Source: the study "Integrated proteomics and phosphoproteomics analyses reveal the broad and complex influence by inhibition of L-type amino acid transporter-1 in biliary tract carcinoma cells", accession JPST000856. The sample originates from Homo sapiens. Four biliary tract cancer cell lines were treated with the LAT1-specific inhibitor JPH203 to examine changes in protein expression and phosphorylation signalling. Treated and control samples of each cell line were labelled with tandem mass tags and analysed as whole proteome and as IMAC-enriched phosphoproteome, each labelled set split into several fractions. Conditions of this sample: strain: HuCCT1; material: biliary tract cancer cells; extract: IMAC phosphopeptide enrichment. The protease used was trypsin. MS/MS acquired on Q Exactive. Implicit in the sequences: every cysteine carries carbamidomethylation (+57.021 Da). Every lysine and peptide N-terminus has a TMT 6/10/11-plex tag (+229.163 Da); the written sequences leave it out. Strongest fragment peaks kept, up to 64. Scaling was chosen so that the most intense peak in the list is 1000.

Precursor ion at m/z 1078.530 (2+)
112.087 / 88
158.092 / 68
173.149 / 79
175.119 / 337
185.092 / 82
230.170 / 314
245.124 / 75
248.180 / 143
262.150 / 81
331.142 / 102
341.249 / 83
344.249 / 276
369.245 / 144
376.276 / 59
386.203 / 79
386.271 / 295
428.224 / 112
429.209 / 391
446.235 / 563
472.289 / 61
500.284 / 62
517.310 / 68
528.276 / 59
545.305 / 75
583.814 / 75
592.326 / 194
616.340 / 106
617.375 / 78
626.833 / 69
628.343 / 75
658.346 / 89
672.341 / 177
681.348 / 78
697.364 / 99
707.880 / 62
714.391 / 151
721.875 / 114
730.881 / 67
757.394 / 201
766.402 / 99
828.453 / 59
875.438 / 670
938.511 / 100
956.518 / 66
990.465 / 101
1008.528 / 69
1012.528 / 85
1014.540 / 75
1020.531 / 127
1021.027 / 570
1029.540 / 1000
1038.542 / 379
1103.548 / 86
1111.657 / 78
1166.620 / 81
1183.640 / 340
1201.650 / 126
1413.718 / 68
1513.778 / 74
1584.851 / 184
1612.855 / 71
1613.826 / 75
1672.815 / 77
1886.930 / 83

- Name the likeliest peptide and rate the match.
  RMQS[Phospho]LQLDCVAVPSSR
Certainty: very high
Other possibilities: none

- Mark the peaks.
  y1 175.12, y2 262.15, y4 446.24, y5 545.31, y6 616.34, y8 875.44, y9 990.47, y10 1103.55, b1 386.27, b2 517.31, y1-17 158.09, y2-17 245.12, y4-18 428.22, y4-17 429.21, y5-17 528.28, y13-98 1413.72, y15-98 1672.82, b2-17 500.28, b3-17 628.34, b4-98 714.39, b8-98 1183.64, b8-98^2 592.33, b9-98^2 672.34, b10-98^2 721.88, b11-98 1513.78, b11-98^2 757.39, b12-98 1612.86, a3 617.38, precursor-98^2 1029.54, internal-PS 185.09, internal-CVA 331.14, immonium R-17 112.09, intact tag 230.17

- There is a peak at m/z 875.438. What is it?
  What appears at m/z 875.438 is y8, namely the last 8 residues (CVAVPSSR), charge 1+.

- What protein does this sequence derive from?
  Receptor-interacting serine/threonine-protein kinase 1 (RIPK1, Q13546), residues 317 to 332.

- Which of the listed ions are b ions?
  b1 and b2.